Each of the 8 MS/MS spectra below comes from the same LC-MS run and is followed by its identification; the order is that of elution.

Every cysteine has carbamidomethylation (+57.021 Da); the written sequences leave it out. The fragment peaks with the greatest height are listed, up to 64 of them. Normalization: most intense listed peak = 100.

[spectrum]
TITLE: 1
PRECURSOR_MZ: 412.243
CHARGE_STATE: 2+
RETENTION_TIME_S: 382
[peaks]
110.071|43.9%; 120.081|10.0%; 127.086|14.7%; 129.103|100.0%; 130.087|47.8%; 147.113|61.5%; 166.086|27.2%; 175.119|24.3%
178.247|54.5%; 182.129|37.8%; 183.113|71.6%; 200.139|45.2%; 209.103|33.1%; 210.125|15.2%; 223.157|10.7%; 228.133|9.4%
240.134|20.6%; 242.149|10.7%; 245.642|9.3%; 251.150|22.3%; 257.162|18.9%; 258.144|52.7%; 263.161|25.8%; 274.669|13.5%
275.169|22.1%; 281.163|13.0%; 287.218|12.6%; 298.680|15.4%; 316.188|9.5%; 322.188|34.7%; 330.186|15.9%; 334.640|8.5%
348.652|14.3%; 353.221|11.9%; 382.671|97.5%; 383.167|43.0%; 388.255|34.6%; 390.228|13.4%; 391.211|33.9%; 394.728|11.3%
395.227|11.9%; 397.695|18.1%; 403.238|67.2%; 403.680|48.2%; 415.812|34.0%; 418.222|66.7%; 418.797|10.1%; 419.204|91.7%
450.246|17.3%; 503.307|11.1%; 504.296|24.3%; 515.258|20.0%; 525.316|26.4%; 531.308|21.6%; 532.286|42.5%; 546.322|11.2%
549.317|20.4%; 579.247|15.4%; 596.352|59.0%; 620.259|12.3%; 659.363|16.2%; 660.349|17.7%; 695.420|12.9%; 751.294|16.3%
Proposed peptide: QVAHIQK (prob. 99%)
Matched intensity: 59%
Assigned peaks: 147.113 (y1), 275.169 (y2), 388.255 (y3), 525.316 (y4), 263.161 (y4(2+)), 596.352 (y5), 298.680 (y5(2+)), 695.420 (y6), 228.133 (b2), 549.317 (b5), 129.103 (y1-H2O), 130.087 (y1-NH3), 257.162 (y2-H2O), 258.144 (y2-NH3), 210.125 (b2-H2O), 281.163 (b3-H2O), 418.222 (b4-H2O), 419.204 (b4-NH3), 531.308 (b5-H2O), 532.286 (b5-NH3), 659.363 (b6-H2O), 660.349 (b6-NH3), 330.186 (b6-H2O(2+)), 200.139 (a2), 403.238 (prec-H2O(2+)), 209.103 (internal-AH), 223.157 (internal-HI-CO), 242.149 (internal-IQ), 251.150 (internal-HI), 322.188 (internal-AHI), 450.246 (internal-AHIQ), 110.071 (imm(H))

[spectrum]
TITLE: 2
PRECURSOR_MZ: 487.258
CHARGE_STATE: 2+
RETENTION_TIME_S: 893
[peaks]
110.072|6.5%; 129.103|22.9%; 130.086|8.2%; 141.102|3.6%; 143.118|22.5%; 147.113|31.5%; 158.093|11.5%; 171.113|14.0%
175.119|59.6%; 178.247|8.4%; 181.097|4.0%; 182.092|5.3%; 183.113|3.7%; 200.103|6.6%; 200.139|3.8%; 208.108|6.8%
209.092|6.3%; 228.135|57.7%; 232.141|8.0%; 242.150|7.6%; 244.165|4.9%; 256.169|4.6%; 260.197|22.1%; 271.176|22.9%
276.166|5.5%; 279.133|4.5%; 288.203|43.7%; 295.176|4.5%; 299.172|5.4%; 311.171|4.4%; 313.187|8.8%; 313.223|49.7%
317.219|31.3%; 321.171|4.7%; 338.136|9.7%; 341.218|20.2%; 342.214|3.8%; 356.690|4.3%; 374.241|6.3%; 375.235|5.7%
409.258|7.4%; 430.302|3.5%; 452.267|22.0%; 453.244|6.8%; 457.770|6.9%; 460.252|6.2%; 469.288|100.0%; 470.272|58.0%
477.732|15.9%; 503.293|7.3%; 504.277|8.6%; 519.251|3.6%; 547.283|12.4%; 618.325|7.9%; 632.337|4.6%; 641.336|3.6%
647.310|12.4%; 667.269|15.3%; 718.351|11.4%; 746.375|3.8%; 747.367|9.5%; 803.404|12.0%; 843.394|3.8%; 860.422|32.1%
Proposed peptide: GVVAGATADGR (prob. 90%)
Matched intensity: 14%
Assigned peaks: 175.119 (y1), 232.141 (y2), 519.251 (y5), 647.310 (y7), 718.351 (y8), 256.169 (b3), 158.093 (y1-NH3), 129.103 (a2)
Probable co-eluting peptide: QPEASGDIR, 2+, precursor 486.74. Ions: 288.203 (y2), 460.252 (y4), 547.283 (y5), 618.325 (y6), 747.367 (y7)

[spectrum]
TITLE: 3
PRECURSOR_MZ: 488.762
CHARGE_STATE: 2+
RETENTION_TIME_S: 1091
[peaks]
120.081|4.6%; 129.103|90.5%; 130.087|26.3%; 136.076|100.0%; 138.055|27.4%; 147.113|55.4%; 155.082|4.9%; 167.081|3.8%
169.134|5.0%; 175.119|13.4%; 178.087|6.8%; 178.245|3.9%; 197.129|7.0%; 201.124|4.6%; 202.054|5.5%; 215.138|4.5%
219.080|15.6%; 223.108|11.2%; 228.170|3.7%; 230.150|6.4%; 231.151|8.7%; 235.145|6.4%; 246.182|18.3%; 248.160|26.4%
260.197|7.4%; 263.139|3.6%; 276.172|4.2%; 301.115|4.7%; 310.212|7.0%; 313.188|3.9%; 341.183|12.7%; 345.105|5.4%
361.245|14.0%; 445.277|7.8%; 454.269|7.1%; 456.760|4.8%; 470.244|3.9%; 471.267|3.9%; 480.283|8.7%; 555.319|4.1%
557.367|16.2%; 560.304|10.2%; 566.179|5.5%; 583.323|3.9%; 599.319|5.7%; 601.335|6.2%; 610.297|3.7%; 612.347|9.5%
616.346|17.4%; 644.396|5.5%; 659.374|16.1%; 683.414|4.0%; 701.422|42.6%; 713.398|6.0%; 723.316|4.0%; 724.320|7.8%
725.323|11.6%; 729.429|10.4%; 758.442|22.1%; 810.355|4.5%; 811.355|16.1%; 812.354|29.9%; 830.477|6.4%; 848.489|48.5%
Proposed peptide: AM(ox)VVDGQIK (prob. 99%)
Matched intensity: 30%
Assigned peaks: 147.113 (y1), 260.197 (y2), 445.277 (y4), 560.304 (y5), 659.374 (y6), 758.442 (y7), 219.080 (b2), 129.103 (y1-H2O), 130.087 (y1-NH3), 155.082 (b2-CH4SO), 456.760 (prec-CH4SO(2+))
Probable co-eluting peptide: KFGSPVITK, 2+, precursor 488.80. Ions: 248.160 (y2), 276.172 (b2), 361.245 (y3), 557.367 (y5), 616.346 (b6), 644.396 (y6), 701.422 (y7), 729.429 (b7), 830.477 (b8), 848.489 (y8)

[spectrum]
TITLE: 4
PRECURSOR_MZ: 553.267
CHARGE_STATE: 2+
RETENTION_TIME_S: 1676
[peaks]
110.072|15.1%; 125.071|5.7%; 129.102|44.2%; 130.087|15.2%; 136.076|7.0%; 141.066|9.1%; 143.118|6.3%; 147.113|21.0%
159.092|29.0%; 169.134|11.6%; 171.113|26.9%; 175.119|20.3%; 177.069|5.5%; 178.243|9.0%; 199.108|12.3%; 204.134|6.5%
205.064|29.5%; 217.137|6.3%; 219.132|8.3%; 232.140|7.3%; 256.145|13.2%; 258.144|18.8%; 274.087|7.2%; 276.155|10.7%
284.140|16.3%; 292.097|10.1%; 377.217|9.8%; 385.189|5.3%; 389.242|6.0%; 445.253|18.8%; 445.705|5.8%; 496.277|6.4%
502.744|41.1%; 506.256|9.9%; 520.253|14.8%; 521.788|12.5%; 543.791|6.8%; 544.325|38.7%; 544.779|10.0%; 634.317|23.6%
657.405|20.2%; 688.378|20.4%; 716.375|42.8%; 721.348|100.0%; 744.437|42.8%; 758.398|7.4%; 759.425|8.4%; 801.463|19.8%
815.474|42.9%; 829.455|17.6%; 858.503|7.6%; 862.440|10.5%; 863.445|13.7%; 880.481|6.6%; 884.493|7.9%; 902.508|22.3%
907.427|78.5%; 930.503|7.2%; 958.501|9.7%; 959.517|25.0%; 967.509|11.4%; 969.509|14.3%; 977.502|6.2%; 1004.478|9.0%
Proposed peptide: TPWSQETTR (prob. 99%)
Matched intensity: 33%
Assigned peaks: 175.119 (y1), 377.217 (y3), 506.256 (y4), 634.317 (y5), 721.348 (y6), 907.427 (y7), 1004.478 (y8), 502.744 (y8(2+)), 199.108 (b2), 385.189 (b3), 445.705 (y7-NH3(2+)), 171.113 (a2), 159.092 (imm(W))

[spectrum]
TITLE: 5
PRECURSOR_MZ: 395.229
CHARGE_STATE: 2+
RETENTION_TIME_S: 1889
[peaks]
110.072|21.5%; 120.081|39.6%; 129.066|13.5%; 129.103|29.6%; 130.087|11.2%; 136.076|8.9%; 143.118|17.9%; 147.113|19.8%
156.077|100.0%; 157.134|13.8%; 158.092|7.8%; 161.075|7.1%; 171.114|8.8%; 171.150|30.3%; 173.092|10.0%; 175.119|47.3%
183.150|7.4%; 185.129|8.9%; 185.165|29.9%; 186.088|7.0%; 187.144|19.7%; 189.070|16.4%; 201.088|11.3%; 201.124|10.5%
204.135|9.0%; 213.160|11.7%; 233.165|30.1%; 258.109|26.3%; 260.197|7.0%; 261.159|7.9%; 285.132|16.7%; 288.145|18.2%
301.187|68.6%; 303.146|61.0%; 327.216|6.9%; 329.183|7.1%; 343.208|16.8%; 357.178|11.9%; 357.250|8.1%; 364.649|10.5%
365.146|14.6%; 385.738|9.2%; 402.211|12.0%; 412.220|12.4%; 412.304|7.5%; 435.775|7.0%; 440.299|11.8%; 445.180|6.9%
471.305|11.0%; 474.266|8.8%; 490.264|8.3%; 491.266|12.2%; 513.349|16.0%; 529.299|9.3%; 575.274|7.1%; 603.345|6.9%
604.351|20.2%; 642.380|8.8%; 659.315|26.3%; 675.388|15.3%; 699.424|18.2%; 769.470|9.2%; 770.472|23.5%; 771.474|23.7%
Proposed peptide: FLVEPGK (prob. 99%)
Matched intensity: 22%
Assigned peaks: 147.113 (y1), 204.135 (y2), 301.187 (y3), 529.299 (y5), 642.380 (y6), 261.159 (b2), 129.103 (y1-H2O), 130.087 (y1-NH3), 412.220 (y4-H2O), 233.165 (a2), 120.081 (imm(F))

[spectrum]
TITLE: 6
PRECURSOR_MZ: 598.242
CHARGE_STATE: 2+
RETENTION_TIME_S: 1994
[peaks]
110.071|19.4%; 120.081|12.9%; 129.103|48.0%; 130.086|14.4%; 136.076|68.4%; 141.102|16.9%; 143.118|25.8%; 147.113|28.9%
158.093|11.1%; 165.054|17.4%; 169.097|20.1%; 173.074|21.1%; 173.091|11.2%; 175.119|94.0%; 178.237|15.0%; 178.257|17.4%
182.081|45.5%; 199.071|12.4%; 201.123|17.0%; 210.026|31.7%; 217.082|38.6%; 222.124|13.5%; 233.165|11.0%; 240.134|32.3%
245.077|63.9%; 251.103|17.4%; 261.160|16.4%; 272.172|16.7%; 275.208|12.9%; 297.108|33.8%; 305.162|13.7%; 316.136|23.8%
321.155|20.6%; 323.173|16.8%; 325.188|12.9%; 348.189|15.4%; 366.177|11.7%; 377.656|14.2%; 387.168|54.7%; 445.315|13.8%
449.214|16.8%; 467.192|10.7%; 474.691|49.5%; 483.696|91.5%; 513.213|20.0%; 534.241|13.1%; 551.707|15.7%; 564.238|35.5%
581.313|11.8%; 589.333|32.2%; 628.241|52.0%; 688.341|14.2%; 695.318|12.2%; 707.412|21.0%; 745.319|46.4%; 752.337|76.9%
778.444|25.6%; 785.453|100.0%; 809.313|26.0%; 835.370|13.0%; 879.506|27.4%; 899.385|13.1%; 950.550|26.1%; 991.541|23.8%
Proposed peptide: APAM(ox)PPGGGM(ox)DY (prob. 99%)
Matched intensity: 29%
Assigned peaks: 182.081 (y1), 297.108 (y2), 809.313 (y8), 169.097 (b2), 240.134 (b3), 387.168 (b4), 695.318 (b8), 752.337 (b9), 745.319 (y8-CH4SO), 222.124 (b3-H2O), 323.173 (b4-CH4SO), 688.341 (b9-CH4SO), 141.102 (a2), 366.177 (internal-PPGGG), 513.213 (internal-PPGGGM(ox)), 136.076 (imm(Y))

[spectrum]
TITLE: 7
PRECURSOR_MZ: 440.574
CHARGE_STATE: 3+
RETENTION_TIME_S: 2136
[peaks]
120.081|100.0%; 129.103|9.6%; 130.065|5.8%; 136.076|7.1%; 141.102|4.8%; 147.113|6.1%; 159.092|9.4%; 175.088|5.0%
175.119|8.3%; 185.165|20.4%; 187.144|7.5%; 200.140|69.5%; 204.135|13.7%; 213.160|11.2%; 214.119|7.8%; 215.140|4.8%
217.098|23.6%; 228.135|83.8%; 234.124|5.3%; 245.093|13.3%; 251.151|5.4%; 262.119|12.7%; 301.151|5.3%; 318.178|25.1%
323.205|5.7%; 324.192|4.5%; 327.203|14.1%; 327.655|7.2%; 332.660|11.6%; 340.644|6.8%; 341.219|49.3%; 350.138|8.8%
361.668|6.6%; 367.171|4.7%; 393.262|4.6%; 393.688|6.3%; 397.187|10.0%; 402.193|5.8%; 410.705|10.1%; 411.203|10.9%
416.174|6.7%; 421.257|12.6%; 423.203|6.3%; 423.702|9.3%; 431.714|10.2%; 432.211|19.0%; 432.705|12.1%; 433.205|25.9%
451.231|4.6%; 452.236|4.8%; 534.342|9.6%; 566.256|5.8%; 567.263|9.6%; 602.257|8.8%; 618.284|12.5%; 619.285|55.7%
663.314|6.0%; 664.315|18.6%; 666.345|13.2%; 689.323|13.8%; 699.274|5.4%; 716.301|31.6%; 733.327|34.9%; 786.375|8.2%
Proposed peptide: HLGLIPAAENER (prob. 90%)
Matched intensity: 8%
Assigned peaks: 175.119 (y1), 618.284 (y5), 689.323 (y6), 786.375 (y7), 393.688 (y7(2+)), 251.151 (b2), 421.257 (b4), 534.342 (b5), 393.262 (a4)
Probable co-eluting peptide: FNWDNGK, 2+, precursor 440.70. Ions: 147.113 (y1), 204.135 (y2), 262.119 (b2), 318.178 (y3), 433.205 (y4), 619.285 (y5), 733.327 (y6)

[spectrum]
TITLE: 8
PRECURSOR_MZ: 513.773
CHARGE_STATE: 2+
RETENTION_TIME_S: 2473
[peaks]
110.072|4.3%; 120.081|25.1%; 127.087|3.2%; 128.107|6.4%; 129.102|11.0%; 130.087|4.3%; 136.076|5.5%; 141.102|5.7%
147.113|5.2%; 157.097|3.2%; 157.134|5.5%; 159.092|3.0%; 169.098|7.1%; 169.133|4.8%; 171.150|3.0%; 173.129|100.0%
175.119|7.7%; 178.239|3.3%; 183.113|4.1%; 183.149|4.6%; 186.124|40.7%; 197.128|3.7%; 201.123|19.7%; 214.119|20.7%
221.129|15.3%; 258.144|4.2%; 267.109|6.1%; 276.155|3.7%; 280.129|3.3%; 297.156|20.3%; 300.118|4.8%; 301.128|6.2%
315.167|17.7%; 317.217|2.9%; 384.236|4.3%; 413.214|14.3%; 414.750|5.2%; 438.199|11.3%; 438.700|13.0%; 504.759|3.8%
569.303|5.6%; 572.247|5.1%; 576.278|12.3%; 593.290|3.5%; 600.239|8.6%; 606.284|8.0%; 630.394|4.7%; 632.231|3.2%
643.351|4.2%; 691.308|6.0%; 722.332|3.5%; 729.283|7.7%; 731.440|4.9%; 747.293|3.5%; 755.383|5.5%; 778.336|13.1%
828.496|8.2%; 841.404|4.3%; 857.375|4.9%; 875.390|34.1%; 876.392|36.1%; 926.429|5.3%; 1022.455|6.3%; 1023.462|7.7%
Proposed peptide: TGLWHDLGK (prob. 90%)
Matched intensity: 14%
Assigned peaks: 147.113 (y1), 317.217 (y3), 569.303 (y5), 755.383 (y6), 129.102 (y1-H2O), 130.087 (y1-NH3), 186.124 (y2-H2O), 276.155 (y5-H2O(2+)), 504.759 (prec-H2O(2+)), 110.072 (imm(H)), 159.092 (imm(W))
Probable co-eluting peptide: TVNVTFPSDYHEK, 3+, precursor 512.92. Ions: 201.123 (b2), 315.167 (b3), 413.214 (y3), 576.278 (y4), 691.308 (y5), 778.336 (y6), 875.390 (y7), 1022.455 (y8)

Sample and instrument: The sample was taken from Moorella thermoacetica ATCC 39073. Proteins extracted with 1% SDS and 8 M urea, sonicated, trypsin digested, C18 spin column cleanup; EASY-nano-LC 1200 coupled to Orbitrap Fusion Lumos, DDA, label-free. The sample: strain: ATCC 39073. The proteins underwent trypsin digestion. These are HCD spectra acquired on Orbitrap Fusion Lumos.